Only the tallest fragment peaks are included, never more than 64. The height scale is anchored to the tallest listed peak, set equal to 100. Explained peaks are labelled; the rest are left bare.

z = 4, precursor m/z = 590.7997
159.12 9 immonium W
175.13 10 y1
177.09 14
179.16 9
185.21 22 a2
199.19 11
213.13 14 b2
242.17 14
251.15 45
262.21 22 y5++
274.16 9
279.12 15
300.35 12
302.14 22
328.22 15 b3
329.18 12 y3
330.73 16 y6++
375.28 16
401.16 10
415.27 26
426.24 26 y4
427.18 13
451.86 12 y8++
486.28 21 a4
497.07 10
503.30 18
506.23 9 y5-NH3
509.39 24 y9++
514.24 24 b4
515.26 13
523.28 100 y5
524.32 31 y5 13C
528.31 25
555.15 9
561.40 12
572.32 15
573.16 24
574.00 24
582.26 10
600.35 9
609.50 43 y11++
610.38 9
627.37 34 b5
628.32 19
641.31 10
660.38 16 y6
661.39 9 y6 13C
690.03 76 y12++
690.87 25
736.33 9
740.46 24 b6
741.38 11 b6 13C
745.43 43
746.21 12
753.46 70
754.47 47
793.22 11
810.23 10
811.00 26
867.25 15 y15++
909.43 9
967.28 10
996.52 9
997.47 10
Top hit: LVDWIILQC[+58.0055]AEDIEHPPPGR as its M+1 isotope
ID confidence: 0.98
PTMs: carboxymethylation on C9
Bond coverage: 14 of 19
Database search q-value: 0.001
Observed mass: 2359.170 Da (M+1 peak)
Order taken from the database: L1-V2, L7-Q8, A10-E11, I13-E14, P18-G19

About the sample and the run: Digestion enzyme: trypsin. MS instrument: Orbitrap Fusion Lumos | fragmentation: HCD. The fragment scans are low resolution (about ±0.5 m/z).